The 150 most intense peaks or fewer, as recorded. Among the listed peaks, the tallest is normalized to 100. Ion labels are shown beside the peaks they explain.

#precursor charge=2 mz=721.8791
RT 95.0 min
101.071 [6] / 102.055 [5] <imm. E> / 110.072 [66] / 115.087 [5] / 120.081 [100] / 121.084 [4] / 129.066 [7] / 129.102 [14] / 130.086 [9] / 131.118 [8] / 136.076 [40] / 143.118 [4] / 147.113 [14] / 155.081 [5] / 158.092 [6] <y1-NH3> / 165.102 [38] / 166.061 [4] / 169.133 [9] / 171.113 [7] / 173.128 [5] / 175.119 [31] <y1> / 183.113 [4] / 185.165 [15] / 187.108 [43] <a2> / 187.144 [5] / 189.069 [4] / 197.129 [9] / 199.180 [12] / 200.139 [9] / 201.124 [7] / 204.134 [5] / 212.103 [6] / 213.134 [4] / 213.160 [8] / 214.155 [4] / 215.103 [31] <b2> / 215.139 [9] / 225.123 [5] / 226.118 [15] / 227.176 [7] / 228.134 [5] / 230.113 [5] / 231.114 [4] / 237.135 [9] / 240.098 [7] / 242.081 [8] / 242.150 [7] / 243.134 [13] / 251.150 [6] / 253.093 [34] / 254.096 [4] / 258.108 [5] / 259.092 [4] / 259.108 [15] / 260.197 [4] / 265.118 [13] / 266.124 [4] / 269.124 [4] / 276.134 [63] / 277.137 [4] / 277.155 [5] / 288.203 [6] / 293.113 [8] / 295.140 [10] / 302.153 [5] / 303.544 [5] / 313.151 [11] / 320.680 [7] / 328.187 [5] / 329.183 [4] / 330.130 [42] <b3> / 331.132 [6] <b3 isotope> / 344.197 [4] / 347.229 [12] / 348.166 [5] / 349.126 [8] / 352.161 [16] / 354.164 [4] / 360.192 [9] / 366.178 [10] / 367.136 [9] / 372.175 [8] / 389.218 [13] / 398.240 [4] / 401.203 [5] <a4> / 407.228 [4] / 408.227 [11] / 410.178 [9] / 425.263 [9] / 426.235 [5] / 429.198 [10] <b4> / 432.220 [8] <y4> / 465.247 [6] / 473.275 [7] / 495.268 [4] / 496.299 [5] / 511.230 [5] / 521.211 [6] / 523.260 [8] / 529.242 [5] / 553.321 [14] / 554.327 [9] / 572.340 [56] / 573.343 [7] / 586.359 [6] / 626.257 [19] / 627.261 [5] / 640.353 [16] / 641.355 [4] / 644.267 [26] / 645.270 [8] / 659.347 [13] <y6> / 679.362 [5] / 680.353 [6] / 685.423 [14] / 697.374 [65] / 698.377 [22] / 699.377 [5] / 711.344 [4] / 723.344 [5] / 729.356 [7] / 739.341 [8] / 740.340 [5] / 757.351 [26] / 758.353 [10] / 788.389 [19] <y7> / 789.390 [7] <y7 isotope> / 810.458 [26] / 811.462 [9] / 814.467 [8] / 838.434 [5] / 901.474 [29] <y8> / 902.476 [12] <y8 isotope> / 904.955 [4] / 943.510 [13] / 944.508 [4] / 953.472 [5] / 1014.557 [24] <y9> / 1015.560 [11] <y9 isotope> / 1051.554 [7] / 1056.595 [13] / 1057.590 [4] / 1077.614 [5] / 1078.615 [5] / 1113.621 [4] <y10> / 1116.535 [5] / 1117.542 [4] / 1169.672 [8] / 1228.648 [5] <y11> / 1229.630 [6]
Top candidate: DVDVLLENLGAER
Reliability: 99%
Close rivals: -
Modified residues: none
Calculated monoisotopic mass: 1441.7413 Da
Bonds covered: 8 of 12
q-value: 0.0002
Precursor neutral mass: 1441.744 Da
Stretches of unproven order: D1-V2, N8-L9, G10-E12

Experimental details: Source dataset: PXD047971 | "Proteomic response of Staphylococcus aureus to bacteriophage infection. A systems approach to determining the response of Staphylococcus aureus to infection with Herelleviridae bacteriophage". Biological source: Staphylococcus aureus. Sample conditions: strain: SA191REV (sequence type 239); material: cells; medium: LB. Protease for the digest: trypsin. MS used: Q Exactive HF.